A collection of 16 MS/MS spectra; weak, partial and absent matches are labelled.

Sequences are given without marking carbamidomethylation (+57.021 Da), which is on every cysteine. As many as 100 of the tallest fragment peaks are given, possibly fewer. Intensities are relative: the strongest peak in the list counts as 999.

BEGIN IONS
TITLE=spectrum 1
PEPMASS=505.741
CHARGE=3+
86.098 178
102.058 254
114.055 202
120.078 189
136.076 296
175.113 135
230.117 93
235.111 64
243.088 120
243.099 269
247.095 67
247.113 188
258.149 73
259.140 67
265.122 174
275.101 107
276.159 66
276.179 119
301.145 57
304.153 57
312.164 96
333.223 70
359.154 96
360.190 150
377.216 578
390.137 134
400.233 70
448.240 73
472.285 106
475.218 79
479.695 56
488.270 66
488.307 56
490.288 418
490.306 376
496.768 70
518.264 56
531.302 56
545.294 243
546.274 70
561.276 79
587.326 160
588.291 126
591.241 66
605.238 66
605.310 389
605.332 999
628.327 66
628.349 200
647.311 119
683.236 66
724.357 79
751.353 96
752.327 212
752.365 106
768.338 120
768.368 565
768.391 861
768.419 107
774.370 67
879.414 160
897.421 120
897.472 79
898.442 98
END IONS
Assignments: -
Putative IDs: unknown

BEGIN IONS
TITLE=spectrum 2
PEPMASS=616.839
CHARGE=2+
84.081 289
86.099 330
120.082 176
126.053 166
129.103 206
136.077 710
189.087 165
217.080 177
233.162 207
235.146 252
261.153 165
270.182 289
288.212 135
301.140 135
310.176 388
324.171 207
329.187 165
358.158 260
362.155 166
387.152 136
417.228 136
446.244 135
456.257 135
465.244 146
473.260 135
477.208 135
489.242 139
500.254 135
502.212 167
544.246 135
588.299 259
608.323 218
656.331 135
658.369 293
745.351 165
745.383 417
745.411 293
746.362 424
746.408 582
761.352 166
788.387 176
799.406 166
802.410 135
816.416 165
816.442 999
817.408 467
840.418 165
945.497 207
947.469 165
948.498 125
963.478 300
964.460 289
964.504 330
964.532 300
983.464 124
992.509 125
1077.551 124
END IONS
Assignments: -
Putative IDs: no reliable match

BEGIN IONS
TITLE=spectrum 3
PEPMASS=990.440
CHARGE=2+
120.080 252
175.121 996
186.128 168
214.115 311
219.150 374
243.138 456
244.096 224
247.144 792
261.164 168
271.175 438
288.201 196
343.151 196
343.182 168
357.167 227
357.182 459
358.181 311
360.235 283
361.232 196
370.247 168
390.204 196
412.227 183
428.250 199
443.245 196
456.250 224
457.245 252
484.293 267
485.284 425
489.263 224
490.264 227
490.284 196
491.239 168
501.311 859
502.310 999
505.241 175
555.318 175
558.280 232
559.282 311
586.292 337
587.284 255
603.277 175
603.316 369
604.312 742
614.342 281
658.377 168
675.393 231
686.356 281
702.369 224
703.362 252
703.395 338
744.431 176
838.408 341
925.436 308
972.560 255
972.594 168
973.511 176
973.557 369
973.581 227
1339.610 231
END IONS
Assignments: -
Putative IDs: not identified

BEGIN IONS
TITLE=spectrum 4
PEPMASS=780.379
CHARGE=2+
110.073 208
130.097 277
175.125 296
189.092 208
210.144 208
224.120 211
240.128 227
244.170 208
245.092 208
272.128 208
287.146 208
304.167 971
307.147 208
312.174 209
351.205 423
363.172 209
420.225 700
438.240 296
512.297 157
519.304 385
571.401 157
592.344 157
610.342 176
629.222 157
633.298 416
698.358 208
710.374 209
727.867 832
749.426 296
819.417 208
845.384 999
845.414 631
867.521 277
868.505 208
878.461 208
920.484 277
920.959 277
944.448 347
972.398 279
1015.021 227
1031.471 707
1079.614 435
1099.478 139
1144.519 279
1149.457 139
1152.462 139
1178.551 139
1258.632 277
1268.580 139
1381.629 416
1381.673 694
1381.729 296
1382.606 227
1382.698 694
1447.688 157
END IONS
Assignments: -
Putative IDs: unidentified

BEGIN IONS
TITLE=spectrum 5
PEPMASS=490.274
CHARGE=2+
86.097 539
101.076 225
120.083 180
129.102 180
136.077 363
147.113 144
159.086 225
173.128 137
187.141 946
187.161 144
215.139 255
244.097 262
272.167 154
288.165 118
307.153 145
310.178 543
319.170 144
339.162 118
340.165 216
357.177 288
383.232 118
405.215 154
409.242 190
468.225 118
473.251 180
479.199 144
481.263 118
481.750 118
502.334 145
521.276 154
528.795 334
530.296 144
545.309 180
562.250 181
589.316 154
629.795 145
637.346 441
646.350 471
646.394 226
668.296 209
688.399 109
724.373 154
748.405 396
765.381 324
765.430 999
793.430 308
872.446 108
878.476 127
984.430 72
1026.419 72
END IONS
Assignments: 147.11 [y1] | 310.18 [y2] | 409.24 [y3] | 637.35 [y5] | 215.14 [b2] | 129.10 [y1-H2O] | 187.14 [a2] | 481.26 [precursor-H2O++] | 357.18 [internal-LQD] | 86.10 [immonium L/I] | 136.08 [immonium Y]
Putative IDs:
#1 TLQDIVYK - 65%

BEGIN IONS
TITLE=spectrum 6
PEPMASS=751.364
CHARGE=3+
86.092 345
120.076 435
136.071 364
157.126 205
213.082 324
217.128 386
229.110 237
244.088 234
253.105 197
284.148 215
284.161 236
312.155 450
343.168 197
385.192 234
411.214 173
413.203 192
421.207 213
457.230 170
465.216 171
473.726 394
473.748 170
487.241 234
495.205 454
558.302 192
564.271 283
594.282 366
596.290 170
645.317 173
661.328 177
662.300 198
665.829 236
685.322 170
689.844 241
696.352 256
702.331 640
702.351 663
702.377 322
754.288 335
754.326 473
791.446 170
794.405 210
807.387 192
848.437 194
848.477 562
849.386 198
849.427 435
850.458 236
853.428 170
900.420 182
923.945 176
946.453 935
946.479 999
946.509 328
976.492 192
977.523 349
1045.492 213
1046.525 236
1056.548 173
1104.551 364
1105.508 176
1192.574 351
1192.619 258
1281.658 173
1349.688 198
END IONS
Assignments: -
Putative IDs: no confident match

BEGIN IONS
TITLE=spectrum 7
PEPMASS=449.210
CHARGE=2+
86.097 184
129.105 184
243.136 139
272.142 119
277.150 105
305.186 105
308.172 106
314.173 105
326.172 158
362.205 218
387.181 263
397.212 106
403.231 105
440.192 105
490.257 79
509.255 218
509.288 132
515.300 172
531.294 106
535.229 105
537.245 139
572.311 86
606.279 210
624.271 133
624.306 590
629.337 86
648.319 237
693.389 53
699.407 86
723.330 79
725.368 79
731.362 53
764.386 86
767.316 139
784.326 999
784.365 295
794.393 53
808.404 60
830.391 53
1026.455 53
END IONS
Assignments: 305.19 [y3] | 362.21 [y4] | 624.31 [y6] | 784.33 [y7] | 606.28 [y6-H2O] | 767.32 [y7-NH3] | 86.10 [immonium L/I]
Putative IDs:
#1 LCDFGSAK - 60%

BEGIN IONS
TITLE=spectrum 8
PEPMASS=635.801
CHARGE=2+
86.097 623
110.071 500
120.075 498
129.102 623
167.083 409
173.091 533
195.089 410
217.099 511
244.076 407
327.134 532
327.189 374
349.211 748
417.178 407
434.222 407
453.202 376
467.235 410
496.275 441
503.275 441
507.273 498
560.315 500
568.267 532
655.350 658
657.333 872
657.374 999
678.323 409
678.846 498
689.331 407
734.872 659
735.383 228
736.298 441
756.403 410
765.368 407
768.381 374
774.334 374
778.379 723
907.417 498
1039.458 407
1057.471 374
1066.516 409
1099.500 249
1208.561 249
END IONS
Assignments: -
Putative IDs: unknown

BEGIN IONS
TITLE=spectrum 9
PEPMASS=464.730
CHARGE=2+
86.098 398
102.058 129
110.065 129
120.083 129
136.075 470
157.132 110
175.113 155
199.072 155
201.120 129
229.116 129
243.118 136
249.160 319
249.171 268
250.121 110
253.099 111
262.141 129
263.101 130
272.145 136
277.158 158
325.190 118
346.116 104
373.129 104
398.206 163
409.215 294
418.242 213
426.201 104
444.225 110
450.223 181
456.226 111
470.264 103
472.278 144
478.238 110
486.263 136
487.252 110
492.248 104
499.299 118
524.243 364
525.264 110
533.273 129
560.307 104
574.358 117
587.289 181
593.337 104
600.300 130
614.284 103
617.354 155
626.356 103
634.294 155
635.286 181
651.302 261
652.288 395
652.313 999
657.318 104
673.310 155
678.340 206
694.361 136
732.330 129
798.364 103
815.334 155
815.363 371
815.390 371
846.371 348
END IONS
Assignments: 409.22 [y3] | 524.24 [y4] | 652.31 [y5] | 815.36 [y6] | 277.16 [b2] | 634.29 [y5-H2O] | 635.29 [y5-NH3] | 249.16 [a2] | 86.10 [immonium L/I] | 136.08 [immonium Y]
Putative IDs:
#1 IYQDAYR - 70%

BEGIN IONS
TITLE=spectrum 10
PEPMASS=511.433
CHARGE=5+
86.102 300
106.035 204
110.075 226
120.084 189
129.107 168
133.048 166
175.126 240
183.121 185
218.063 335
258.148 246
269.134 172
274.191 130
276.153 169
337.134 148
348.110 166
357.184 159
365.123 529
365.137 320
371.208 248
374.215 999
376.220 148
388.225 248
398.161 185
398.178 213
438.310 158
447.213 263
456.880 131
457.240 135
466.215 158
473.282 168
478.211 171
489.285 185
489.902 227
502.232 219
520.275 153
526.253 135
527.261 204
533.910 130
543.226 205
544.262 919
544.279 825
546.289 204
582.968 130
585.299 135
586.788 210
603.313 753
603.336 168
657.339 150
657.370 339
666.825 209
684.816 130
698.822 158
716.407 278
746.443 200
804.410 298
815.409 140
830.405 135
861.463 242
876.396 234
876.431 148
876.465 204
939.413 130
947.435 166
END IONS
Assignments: -
Putative IDs: unassigned

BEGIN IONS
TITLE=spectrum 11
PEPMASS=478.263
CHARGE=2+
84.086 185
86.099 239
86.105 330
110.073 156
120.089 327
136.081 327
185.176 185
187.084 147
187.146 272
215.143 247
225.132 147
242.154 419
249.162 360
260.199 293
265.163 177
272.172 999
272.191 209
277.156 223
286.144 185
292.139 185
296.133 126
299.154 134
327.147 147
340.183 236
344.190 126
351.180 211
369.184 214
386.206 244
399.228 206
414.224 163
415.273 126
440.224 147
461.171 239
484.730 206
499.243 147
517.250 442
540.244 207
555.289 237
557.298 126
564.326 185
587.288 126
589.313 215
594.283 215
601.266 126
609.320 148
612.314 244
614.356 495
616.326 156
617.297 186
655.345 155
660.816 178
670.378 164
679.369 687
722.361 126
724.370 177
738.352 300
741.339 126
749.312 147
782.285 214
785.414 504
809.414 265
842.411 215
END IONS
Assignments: -
Putative IDs: no reliable match

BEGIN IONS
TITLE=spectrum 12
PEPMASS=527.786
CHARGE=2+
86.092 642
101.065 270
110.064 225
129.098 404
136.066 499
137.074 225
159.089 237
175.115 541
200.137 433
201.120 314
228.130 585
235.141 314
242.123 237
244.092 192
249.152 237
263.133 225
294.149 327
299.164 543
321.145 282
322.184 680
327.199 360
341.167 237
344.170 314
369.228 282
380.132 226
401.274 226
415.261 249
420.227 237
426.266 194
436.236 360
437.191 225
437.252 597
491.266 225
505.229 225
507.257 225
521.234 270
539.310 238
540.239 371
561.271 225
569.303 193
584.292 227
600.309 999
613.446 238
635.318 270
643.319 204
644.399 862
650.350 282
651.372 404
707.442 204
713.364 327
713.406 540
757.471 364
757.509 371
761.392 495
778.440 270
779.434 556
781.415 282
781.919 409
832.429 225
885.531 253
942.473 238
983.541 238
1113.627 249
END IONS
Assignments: -
Putative IDs: no reliable match

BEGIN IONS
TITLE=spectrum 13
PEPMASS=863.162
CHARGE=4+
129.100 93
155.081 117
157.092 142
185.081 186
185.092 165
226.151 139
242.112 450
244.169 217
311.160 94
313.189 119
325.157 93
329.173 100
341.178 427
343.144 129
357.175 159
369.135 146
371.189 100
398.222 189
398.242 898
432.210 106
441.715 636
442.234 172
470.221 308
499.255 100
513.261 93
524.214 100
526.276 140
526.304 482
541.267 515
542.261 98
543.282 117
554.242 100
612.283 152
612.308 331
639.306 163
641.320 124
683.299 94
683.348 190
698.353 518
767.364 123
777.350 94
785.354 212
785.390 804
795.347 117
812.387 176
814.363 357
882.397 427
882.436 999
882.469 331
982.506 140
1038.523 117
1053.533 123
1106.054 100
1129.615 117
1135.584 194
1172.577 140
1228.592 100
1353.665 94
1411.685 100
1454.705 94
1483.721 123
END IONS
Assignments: -
Putative IDs: no peptide assigned

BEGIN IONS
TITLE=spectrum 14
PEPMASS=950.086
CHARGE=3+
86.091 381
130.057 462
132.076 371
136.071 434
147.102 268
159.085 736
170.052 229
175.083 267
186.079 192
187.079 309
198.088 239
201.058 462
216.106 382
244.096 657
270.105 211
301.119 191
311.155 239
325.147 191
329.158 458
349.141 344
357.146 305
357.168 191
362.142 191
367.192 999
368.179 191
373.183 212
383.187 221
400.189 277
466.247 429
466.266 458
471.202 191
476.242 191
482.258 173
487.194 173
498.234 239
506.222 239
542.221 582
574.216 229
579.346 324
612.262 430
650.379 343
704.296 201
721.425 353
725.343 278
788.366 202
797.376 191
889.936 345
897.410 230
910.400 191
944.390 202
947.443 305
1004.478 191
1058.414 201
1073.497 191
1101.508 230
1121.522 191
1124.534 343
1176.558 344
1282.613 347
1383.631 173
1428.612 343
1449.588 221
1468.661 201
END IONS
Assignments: 367.19 [y3] | 466.27 [y4] | 579.35 [y5] | 650.38 [y6] | 721.43 [y7] | 1124.53 [y10] | 1282.61 [y12] | 1468.66 [y14] | 542.22 [b5-H2O] | 506.22 [internal-YIDN]
Putative IDs:
#1 MAGWNAYIDNLMADGTCQDAAIVGYK - 90%
Matched intensity: 22%
Bond coverage: 8 of 25
Residues the ladder does not order: M1-M12, A13-D14, G15-T16, C17-D19, G24-K26

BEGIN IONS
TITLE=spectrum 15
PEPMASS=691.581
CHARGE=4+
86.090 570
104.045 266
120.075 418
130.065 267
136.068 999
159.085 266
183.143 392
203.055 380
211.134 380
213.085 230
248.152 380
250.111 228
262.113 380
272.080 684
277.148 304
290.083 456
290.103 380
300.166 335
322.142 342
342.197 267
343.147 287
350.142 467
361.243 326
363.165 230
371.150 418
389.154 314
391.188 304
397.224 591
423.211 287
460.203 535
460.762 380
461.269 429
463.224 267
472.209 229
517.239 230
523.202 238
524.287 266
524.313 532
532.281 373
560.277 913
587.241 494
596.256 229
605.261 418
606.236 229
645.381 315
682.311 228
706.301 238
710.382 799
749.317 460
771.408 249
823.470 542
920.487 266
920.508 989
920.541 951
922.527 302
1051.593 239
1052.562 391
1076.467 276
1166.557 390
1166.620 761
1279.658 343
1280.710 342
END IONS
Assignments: 361.24 [y3] | 524.31 [y4] | 710.38 [y5] | 823.47 [y6] | 920.51 [y7] | 460.76 [y7++] | 1279.66 [y10] | 290.10 [b3] | 371.15 [b4-H2O] | 472.21 [b5-H2O] | 587.24 [b6-H2O] | 1076.47 [b11-H2O] | 363.17 [internal-TFN]
Putative IDs:
#1 SDSVTDSGPTFNYLLDMPLWYLTK - 90%
Matched intensity: 24%
Bond coverage: 7 of 23
Residues the ladder does not order: S1-S3, V4-L14, L15-M17, L22-K24

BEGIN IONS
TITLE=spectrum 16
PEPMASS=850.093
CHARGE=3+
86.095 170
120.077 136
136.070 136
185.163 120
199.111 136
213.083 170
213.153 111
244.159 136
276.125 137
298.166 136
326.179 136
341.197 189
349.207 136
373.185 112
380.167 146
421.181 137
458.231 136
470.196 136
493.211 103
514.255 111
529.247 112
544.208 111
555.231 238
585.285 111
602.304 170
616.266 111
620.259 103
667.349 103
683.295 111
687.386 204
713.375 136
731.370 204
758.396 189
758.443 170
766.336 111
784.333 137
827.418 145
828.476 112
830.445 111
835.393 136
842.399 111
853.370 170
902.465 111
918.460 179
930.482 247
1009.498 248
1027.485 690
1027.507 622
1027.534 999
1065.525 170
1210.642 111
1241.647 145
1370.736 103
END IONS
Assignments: 602.30 [y5] | 731.37 [y6] | 1027.51 [y9] | 514.26 [y9++] | 1241.65 [y11] | 687.39 [b6] | 918.46 [b8] | 1065.53 [b9] | 585.29 [y5-NH3] | 842.40 [y7-NH3] | 1009.50 [y9-H2O] | 185.16 [a2] | 86.10 [immonium L/I]
Putative IDs:
#1 VLQQFAACFLETLPAQEEQTPK - 90%
Matched intensity: 27%
Bond coverage: 7 of 21
Residues the ladder does not order: V1-A6, A7-C8, L10-E11, T12-L13, P14-Q16, E18-K22

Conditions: Sample from Homo sapiens. Digestion: trypsin. MS/MS acquired on TripleTOF 5600.